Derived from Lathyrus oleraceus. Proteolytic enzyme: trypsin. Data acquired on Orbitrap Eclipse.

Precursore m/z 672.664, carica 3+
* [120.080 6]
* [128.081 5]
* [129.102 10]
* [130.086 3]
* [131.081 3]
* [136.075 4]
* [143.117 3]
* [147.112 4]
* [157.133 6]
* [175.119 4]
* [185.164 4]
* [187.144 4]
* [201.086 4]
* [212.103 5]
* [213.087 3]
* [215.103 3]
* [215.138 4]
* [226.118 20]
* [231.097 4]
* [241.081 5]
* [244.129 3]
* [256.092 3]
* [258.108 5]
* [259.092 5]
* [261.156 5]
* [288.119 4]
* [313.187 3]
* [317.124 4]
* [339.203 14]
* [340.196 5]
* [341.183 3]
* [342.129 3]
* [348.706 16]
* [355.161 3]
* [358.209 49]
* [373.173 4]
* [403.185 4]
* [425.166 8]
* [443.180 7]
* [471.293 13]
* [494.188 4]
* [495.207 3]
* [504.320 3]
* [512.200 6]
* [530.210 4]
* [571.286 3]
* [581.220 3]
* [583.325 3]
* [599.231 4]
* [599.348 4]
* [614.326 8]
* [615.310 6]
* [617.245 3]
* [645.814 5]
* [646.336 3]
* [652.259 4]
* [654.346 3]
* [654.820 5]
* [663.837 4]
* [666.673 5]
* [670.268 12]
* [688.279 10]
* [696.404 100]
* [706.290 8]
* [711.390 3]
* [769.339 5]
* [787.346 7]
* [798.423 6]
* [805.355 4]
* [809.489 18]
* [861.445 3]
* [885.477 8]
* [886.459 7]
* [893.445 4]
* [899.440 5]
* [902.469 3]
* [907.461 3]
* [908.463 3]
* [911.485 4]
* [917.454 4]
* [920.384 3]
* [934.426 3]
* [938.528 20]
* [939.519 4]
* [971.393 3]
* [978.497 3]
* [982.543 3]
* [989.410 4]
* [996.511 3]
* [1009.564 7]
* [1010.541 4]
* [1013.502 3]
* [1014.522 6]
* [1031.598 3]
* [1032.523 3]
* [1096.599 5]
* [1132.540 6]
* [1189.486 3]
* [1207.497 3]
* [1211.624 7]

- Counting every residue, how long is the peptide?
  19 residues.

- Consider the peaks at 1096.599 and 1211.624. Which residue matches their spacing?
  Gap: 115.025 | Match: aspartate (D) | Residue mass: 115.027

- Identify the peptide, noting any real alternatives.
  EETTSSAVDSAELPQLPNK (confidence 0.99)

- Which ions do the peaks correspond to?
  y1-H2O 129.102
y1-NH3 130.086
y2++ 131.081
y1 147.112
int. AE 201.086
int. PN 212.103
int. VD 215.103
int. PQ 226.118
a2 231.097
b2-H2O 241.081
y2-NH3 244.129
b2 259.092
y2 261.156
int. SAE 288.119
int. LPQ 339.203
y6-NH3++ 340.196
y3-NH3 341.183
b3-H2O 342.129
y6++ 348.706
y3 358.209
int. SAVD 373.173
b4-H2O 443.180
y4 471.293
b5-H2O 530.210
y5 599.348
b6-H2O 617.245
b7-H2O 688.279
y6 696.404
b7 706.290
b8-H2O 787.346
b8 805.355
y7 809.489
b9 920.384
y8 938.528
b10-H2O 989.410
y9 1009.564
y10 1096.599
b12-H2O 1189.486
b12 1207.497
y11 1211.624